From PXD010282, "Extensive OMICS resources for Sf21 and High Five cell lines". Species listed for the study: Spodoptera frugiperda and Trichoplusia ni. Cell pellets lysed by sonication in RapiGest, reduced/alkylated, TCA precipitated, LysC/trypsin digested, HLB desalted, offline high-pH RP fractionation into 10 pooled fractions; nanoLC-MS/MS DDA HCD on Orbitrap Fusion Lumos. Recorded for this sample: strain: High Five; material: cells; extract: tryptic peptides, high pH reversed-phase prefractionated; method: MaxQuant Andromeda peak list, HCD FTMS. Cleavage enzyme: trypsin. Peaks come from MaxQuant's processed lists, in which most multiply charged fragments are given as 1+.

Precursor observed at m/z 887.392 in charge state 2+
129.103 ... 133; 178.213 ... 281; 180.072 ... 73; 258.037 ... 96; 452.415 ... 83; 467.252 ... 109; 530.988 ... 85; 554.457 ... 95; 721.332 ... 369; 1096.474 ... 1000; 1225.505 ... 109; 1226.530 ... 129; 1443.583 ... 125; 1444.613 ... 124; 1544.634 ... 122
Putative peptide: KTTSMEPYDSEQMAR
Certainty: 90%
Modifications: none
Molecular formula: C72H116N20O28S2
Calculated mass: 1772.7709 Da
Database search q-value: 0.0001
Order taken from the database: K1-T2, S4-M5, P7-D9, S10-R15
Explained peaks: 721.33 [y6], 1096.47 [y9], 1225.51 [y10], 1443.58 [y12], 1544.63 [y13]